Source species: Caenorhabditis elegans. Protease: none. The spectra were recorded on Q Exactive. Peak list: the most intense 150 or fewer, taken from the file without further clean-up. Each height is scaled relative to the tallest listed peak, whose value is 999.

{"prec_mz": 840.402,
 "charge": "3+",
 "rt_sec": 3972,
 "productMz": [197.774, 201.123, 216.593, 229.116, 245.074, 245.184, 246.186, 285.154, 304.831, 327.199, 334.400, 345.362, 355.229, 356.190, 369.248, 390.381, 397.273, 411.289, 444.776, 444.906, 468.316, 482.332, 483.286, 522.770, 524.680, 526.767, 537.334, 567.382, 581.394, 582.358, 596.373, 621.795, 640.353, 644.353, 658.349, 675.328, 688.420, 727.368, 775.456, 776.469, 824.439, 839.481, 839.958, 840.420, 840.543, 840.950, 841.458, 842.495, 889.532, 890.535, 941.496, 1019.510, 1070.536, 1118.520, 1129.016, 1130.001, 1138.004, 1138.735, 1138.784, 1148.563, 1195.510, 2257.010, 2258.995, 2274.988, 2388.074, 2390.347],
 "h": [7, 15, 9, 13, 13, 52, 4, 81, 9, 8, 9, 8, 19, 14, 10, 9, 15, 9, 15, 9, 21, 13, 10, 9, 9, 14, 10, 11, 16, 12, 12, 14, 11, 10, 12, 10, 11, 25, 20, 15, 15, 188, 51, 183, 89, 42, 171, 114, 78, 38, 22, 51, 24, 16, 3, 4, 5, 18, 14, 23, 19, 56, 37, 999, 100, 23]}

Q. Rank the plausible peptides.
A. NGLANKEITEGDEEDESSKLDIL
Confidence: very high

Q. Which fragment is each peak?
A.
- 201.12: int. LD-CO
- 229.12: int. LD
- 245.07: int. DE
- 245.18: y2
- 246.19: y2 iso1
- 285.15: b3
- 356.19: b4
- 526.77: b10-H2O++
- 621.80: b12++
- 688.42: y6
- 727.37: b7
- 775.46: y7
- 941.50: b9
- 1019.51: y9
- 1070.54: b10
- 1129.02: b21-H2O++
- 1138.00: b21++
- 1148.56: y10
- 2257.01: b21-H2O
- 2274.99: b21
- 2388.07: b22